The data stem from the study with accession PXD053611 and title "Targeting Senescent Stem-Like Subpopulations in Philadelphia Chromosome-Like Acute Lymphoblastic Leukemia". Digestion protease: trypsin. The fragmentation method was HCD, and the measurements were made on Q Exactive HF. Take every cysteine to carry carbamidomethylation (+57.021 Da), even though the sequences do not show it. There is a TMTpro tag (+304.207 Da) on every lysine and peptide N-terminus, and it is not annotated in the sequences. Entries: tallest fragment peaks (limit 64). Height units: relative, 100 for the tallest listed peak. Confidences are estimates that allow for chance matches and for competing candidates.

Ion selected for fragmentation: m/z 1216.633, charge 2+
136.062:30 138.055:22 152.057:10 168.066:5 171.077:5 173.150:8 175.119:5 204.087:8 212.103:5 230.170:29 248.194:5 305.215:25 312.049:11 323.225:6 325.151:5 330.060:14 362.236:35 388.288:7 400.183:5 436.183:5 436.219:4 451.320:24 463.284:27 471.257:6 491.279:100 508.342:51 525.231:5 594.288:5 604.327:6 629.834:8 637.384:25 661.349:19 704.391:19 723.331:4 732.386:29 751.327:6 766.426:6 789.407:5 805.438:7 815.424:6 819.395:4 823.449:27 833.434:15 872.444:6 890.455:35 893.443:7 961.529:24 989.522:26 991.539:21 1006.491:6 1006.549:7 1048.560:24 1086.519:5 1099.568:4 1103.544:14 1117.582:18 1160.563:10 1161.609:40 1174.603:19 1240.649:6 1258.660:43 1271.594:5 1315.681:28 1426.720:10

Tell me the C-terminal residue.
Residue: lysine (K).

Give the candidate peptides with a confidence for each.
GEP(+15.99)GATGVQGPP(+15.99)GPAGEEGK - 90%

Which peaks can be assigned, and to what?
171.077,internal-P(+15.99)G
305.215,tag ion
325.151,internal-GPP(+15.99)G
362.236,b1
400.183,internal-P(+15.99)GATG
436.219,internal-PP(+15.99)GPA
451.320,y1
463.284,a2
491.279,b2
508.342,y2
525.231,internal-P(+15.99)GPAGE
604.327,b3
629.834,y10²⁺
637.384,y3
661.349,b4
704.391,a5
732.386,b5
766.426,y4
805.438,y5-H2O
815.424,b6-H2O
823.449,y5
833.434,b6
872.444,b7-H2O
890.455,b7
961.529,a8
989.522,b8
991.539,y7
1048.560,y8
1099.568,b9-H2O
1117.582,b9
1161.609,y9
1174.603,b10
1240.649,y10-H2O
1258.660,y10
1315.681,y11
1426.720,y12-NH3